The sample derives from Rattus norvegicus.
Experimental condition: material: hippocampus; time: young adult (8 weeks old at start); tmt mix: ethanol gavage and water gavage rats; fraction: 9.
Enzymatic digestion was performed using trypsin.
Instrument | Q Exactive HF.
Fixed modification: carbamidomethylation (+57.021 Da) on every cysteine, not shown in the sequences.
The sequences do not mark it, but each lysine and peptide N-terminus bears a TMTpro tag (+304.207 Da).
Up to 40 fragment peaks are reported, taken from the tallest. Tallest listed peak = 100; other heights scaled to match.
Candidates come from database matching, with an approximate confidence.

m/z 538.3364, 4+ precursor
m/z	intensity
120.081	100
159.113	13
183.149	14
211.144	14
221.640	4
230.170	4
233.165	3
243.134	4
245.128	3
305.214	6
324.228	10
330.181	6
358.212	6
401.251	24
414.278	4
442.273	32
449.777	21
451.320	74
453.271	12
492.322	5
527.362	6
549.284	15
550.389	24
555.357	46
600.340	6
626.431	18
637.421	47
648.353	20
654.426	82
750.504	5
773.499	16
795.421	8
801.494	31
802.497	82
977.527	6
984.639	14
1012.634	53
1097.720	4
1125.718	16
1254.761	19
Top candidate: HLVFPLLEFLSVK
Probability: 99%
Alternative assignments: n/a
Modifications: only the fixed ones
Elemental formula: C93[13C]14H170N18[15N]4O23
Theoretical neutral mass: 2149.3160 Da
Intensity explained: 69%
Cleavages seen: 9 of 12
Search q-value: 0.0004
Neutral mass: 2149.316 Da
Residues whose order the peaks leave open: L6-F9
Explained peaks: 451.320 y1 +K, 550.389 y2 +V, 637.421 y3 +S, 750.504 y4 +L, 442.273 b1 +H, 221.640 b1(2+), 555.357 b2 +L, 654.426 b3 +V, 801.494 b4 +F, 401.251 b4(2+), 449.777 b5(2+) +P, 414.278 a1, 527.362 a2, 626.431 a3, 773.499 a4, 183.149 int(PL-28), 211.144 int(PL), 243.134 int(LE), 245.128 int(FP), 324.228 int(PLL), 358.212 int(FPL), 453.271 int(PLLE), 600.340 int(PLLEF), 120.081 imm(F), 305.214 intact tag